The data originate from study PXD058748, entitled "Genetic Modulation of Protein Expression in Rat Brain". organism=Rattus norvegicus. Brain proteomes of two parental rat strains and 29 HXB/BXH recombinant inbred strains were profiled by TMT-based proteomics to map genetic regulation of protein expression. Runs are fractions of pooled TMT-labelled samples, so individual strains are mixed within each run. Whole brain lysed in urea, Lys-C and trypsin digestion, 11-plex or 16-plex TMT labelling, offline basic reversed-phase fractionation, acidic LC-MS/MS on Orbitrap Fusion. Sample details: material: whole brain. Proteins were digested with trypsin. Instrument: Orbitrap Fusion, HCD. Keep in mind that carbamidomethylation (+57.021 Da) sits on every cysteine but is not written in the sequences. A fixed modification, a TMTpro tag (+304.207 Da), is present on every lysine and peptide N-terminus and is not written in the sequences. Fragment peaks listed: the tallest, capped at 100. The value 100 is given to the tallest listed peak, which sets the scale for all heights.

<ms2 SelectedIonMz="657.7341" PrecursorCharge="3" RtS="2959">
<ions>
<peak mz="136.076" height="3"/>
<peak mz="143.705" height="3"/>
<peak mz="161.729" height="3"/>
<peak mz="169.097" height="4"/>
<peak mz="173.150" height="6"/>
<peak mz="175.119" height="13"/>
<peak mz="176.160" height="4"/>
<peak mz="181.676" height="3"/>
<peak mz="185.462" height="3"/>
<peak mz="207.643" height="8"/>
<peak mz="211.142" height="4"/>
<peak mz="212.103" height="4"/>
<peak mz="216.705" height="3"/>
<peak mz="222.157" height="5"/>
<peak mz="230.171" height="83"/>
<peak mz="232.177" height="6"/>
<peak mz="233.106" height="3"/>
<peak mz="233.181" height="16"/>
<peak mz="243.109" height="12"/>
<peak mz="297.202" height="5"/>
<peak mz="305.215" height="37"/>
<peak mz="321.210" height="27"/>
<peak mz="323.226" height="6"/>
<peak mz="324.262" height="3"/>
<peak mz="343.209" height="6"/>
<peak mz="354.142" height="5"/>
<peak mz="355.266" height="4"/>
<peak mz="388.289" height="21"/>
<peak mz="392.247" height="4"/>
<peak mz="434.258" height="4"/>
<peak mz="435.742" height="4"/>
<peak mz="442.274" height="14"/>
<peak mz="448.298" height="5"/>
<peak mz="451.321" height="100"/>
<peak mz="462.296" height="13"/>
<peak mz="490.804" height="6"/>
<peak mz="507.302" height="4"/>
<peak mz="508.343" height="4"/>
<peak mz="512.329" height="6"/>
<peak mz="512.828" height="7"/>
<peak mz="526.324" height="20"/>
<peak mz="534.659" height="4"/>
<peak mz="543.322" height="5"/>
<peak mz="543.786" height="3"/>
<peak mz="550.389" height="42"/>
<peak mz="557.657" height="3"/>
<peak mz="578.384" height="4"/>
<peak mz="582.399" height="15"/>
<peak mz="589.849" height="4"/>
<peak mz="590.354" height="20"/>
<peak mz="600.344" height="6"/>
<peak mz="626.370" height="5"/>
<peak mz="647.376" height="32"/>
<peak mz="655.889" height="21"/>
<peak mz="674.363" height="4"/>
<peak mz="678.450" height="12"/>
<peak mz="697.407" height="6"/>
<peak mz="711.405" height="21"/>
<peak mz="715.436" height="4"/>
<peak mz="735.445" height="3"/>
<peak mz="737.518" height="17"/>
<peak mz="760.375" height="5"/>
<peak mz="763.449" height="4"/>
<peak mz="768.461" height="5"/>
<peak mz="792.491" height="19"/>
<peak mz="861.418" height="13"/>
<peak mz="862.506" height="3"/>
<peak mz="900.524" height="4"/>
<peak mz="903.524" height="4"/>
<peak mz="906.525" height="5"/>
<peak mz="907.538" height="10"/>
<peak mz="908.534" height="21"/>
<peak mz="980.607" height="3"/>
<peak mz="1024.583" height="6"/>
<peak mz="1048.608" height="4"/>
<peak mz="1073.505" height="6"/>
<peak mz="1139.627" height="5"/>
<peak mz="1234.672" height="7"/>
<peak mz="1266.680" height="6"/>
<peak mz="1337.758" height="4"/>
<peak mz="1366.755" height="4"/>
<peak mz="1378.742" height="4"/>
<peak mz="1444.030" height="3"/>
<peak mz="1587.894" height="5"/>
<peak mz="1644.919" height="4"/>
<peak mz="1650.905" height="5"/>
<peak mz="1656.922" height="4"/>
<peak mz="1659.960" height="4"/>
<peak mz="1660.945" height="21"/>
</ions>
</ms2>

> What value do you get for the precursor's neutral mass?
1970.180 Da, which is the difference m/z − 1.00728 multiplied by 3.

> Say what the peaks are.
305.22 = tag ion | 451.32 = y1 | 462.30 = b3^2 | 490.80 = b4^2 | 526.32 = b5^2 | 550.39 = y2 | 590.35 = b6^2 | 647.38 = b7^2 | 678.45 = y3 | 711.41 = b8^2 | 737.52 = b1 | 792.49 = y4 | 903.52 = y5-NH3 | 980.61 = b4 | 1048.61 = y7 | 1234.67 = y9

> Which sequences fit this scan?
- KGEGAQNQVK, probability 0.99

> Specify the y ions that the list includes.
y1, y2, y3, y4, y7 and y9.

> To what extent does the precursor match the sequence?
Expected m/z 657.7316; deviation +3.8 ppm.